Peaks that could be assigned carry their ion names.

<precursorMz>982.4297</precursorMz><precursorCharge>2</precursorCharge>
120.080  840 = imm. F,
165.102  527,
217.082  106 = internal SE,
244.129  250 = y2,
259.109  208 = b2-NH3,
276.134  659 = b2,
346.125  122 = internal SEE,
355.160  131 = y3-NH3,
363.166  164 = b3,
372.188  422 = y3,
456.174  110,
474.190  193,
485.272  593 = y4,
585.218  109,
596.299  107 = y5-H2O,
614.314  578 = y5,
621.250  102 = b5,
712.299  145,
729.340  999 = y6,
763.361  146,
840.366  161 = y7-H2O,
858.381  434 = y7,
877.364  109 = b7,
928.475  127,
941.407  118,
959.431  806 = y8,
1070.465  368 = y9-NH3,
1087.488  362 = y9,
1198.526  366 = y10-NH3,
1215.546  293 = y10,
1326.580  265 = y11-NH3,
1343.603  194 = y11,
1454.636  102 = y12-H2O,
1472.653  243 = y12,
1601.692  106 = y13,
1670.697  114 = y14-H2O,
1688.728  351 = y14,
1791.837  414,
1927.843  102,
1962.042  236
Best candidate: FQSEEQQQTEDELQD[Dehydrated]K
Match confidence: 90%
Modified residues: dehydration on D15 | Mass error: +0.3 ppm | Explained intensity: 81% | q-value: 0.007

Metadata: Protease used: trypsin.